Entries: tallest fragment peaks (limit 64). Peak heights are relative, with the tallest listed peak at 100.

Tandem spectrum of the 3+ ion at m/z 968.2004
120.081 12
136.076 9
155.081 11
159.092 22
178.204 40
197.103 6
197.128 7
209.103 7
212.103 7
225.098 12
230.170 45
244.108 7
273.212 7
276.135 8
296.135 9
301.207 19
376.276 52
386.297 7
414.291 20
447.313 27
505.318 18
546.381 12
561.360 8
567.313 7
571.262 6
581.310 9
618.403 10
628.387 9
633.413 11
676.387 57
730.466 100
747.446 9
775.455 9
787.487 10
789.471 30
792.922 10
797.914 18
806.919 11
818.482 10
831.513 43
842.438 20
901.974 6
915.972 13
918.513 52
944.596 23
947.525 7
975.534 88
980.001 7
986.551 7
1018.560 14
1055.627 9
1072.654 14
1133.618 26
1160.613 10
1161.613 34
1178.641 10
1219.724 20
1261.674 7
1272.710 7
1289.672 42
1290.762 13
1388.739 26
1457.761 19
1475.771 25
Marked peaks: [(376.276, "y1 +K[TMT6plex]"), (447.313, "y2 +A"), (546.381, "y3 +V"), (633.413, "y4 +S"), (730.466, "y5 +P"), (831.513, "y6 +T"), (944.596, "y7 +I"), (1072.654, "y8 +Q"), (1219.724, "y9 +F"), (1290.762, "y10 +A"), (301.207, "b1 +[TMT6plex]-A"), (414.291, "b2 +I"), (561.360, "b3 +F"), (676.387, "b4 +D"), (789.471, "b5 +L"), (918.513, "b6 +E"), (975.534, "b7 +G"), (1161.613, "b8 +W"), (1289.672, "b9 +Q"), (1388.739, "b10 +V"), (1475.771, "b11 +S"), (806.919, "b12²⁺ +H"), (842.438, "b13²⁺ +A"), (915.972, "b14²⁺ +F"), (980.001, "b15²⁺ +Q"), (1055.627, "y8-NH3"), (1457.761, "b11-H2O"), (797.914, "b12-H2O²⁺"), (273.212, "a1"), (386.297, "a2"), (1133.618, "a8"), (1261.674, "a9"), (197.103, "int(SH-CO)"), (209.103, "int(HA)"), (225.098, "int(SH)"), (244.108, "int(GW)"), (276.135, "int(FQ)"), (296.135, "int(SHA)"), (120.081, "imm F"), (159.092, "imm W"), (230.170, "intact tag")]
Candidate: [TMT6plex]-AIFDLEGWQVSHAFQITPSVAK[TMT6plex]
Estimated confidence: 0.99
PTMs: a TMT 6/10/11-plex tag on the N-terminus and a TMT 6/10/11-plex tag on K22
Chemical formula: C130[13C]8H210N30[15N]2O36
Precursor mass error: -0.0 ppm
Intensity explained: 80%
Bonds covered: 21 of 21
Protein's organism: Mus musculus
Measured neutral mass: 2901.579 Da

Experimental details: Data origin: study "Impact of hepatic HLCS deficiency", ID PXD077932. organism=Mus musculus. The sample: run type: fraction series; material: liver; genotype: Hlcs floxed; time: 24 h fasted; tmt mix: eGFP-injected control and iCre-injected Hlcs liver knockout; fraction: 12. Proteolysis: trypsin. For these measurements the instrument was Orbitrap Fusion Lumos and fragmentation was done by HCD.